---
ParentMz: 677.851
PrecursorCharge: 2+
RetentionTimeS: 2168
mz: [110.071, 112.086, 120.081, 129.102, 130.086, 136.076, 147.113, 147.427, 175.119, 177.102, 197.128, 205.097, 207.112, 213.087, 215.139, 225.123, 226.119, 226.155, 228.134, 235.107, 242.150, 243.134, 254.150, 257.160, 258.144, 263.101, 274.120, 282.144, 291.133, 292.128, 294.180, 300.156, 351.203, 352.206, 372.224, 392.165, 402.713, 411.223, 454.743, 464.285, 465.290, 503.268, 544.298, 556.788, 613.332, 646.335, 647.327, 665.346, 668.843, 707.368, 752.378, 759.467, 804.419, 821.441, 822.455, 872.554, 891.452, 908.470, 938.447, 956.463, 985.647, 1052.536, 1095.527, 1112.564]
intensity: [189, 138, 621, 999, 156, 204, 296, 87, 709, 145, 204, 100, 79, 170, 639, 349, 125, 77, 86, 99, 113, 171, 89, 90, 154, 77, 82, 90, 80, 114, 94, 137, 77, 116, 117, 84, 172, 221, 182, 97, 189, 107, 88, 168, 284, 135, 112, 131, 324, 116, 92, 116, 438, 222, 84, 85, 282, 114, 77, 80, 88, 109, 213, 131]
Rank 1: ELGFSPYMVRR
Posterior probability: 0.99
PTMs: none
Molecular formula: C61H95N17O16S
Calculated monoisotopic mass: 1353.6863 Da
Explained intensity: 58%
Cleavages seen: 6 of 10
Stretches of unproven order: P6-R10
Ion assignments: 175.119 [y1]; 215.139 [a2]; 120.081 [immonium F]; 804.419 [y6-17]; 225.123 [b2-18]; 668.843 [prec-18^2]; 613.332 [y10^2]; 891.452 [y7-17]; 821.441 [y6]; 411.223 [y6^2]; 1095.527 [y9-17]; 136.076 [immonium Y]; 454.743 [y7^2]; 402.713 [y6-17^2]; 243.134 [b2]; 556.788 [y9^2]; 177.102 [int(GF-28)]; 112.086 [immonium R-17]; 300.156 [b3]; 1112.564 [y9]; 707.368 [y5-17]; 292.128 [int(GFS)]; 908.470 [y7]; 205.097 [int(GF)]; 235.107 [int(FS)]; 282.144 [b3-18]; 544.298 [y4-17]; 392.165 [int(PYM)]; 274.120 [int(GFS-18)]; 207.112 [int(FS-28)]

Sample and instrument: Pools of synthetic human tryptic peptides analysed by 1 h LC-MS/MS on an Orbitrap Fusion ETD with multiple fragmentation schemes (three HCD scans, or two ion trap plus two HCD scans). The technique used to fragment the peptides was HCD. Origin: chemical peptide synthesis.